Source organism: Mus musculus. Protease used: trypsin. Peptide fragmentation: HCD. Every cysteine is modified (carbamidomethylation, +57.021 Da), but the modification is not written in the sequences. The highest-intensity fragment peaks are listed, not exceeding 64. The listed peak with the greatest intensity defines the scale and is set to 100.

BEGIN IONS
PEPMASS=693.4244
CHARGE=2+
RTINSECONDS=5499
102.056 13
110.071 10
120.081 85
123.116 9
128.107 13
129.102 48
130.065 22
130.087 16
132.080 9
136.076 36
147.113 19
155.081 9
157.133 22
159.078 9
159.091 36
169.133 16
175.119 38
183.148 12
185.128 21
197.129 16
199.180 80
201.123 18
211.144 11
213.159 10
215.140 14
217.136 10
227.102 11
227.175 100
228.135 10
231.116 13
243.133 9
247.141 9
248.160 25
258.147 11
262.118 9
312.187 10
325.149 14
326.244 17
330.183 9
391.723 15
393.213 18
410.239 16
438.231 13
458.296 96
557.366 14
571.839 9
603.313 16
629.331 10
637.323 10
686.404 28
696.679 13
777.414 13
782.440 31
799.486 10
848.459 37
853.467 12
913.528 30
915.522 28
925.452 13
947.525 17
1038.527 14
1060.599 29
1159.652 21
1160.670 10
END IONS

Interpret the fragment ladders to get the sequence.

The precursor is at m/z 693.4244, its charge is 2+, and its neutral mass is 1384.834 Da.

The y-ion series, read from the C-terminus, with a start of 19.018 (water plus a proton):
y1 147.113: +128.095 = K
y2 248.160: +101.047 = T
y4 458.296: +210.136 = a gap consistent with L/I + P
y5 557.366: +99.070 = V
y6 686.404: +129.038 = E
y7 799.486: +113.082 = L/I
y8 913.528: +114.042 = N
y9 1060.599: +147.071 = F
From the final y ion to the full peptide (MH+): 325.24 = a gap (residues unknown)

b series, read from the N-terminus, beginning at a proton (1.007):
b2 227.175: +226.168 = maybe L/I + L/I
b3 326.244: +99.069 = V

These singly charged ions give only part of the sequence: [226.168]VFNLEV[210.136]TK. Each L may be isoleucine.

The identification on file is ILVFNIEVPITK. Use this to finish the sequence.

226.168 Da is IL, whose residues add up to 226.168.
210.136 Da is PI, whose residues add up to 210.137.
Its calculated mass is 1384.833 Da, and the precursor gives 1384.834.

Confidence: 0.99
Peak identities: Imm-E = 102.056; Imm-F = 120.081; y1-H2O = 129.102; y1-NH3 = 130.087; y1 = 147.113; VP-CO internal = 169.133; PI-CO internal = 183.148; VP internal = 197.129; a2 = 199.180; PI internal = 211.144; LV internal = 213.159; IT internal = 215.140; b2 = 227.175; NI internal = 228.135; IE internal = 243.133; VF internal = 247.141; y2 = 248.160; FN internal = 262.118; b3 = 326.244; y4 = 458.296; y5 = 557.366; y6 = 686.404; y7 = 799.486; y8 = 913.528; y9 = 1060.599